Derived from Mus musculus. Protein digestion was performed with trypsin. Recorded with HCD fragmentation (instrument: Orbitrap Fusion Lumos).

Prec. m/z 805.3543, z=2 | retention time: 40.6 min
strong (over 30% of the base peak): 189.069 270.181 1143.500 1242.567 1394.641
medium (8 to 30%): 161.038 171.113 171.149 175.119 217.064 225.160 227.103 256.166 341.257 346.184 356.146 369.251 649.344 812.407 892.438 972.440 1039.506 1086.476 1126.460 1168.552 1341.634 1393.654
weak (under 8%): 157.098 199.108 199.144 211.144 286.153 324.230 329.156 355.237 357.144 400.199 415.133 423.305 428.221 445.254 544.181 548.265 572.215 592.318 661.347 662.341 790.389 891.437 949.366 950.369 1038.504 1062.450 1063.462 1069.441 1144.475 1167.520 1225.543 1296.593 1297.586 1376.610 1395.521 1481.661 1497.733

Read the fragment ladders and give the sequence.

The neutral mass calculated from the precursor m/z 805.3543 and charge 2+ is 1608.694 Da.

y ladder as read from the C-terminus, with water plus a proton (19.018) as the base:
y1 175.119: +156.101 = R
y? 548.265: +373.146 = a gap (residues unknown)
y? 661.347: +113.082 = L/I
y? 790.389: +129.042 = E
y? 891.437: +101.048 = T
y? 1038.504: +147.067 = F
y? 1296.593: +258.089 = maybe E + E
y? 1393.654: +97.061 = P
Whole peptide (MH+) minus the last y ion: 216.05 = a gap (residues unknown)

b ladder, read from the N-terminal end, beginning with a proton (1.007):
b2 217.064: +216.057 = a gap that could be D + T, or E + S
b? 949.366: +732.302 = a gap (residues unknown)
b? 1062.450: +113.084 = L/I

That gives [gap 216.057]P[gap 258.089]FTEL[gap 373.146]R; these steps do not settle the rest. L = Leu or Ile.

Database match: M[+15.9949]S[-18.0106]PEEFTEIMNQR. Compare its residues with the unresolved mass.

216.057: M[+15.9949]S[-18.0106], 216.057 by calculation
258.089: EE, 258.085 by calculation
373.146: MNQ, 373.142 by calculation
Calculated mass 1608.691 Da; observed 1608.694 Da.

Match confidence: 90%
Ion assignments: 175.12 y1 | 189.07 a2 | 217.06 b2 | 286.15 y2-17 | 400.20 y3-17 | 548.27 y4 | 661.35 y5 | 790.39 y6 | 891.44 y7 | 949.37 b8 | 1038.50 y8 | 1062.45 b9 | 1296.59 y10 | 1376.61 y11-17 | 1393.65 y11